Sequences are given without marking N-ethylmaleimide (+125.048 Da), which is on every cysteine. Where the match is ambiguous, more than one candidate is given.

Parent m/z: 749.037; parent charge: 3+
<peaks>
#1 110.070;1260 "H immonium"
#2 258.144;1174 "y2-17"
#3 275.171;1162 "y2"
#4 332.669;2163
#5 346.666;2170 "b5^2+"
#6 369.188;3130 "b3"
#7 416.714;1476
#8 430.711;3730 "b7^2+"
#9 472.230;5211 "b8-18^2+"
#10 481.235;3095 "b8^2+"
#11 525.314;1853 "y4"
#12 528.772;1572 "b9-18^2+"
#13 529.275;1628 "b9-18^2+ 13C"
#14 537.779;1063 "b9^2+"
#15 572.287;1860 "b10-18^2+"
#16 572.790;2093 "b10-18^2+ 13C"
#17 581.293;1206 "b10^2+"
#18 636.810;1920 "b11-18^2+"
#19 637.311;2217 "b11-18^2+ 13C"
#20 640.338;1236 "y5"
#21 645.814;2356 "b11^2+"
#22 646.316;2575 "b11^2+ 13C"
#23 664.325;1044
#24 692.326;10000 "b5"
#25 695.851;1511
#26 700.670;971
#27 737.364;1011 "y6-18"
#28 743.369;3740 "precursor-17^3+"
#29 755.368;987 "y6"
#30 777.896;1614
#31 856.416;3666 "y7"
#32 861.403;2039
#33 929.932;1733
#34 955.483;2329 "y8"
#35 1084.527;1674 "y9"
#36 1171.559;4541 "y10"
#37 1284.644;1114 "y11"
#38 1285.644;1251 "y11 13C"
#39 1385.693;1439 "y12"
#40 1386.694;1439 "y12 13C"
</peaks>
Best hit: RPDWHPATLSEVTDDHIQK (confidence 0.99)
Chemical formula: C98H149N29O32; Monoisotopic mass: 2244.0923 Da; Explained intensity: 86%; Bonds covered: 12 of 18; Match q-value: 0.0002; Species: Rhodotorula toruloides; Observed mass: 2244.089 Da; Stretches of unproven order: R1-D3, W4-H5, P6-A7, H16-I17, Q18-K19

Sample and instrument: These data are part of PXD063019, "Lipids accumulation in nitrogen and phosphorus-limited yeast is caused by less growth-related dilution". Organisms in this study: Yarrowia lipolytica and Rhodotorula toruloides. Experimental condition: strain: IFO0880; material: cells; method: label-free data-dependent acquisition, Orbitrap Fusion Lumos. The proteins had been digested by trypsin. Fragmentation by HCD.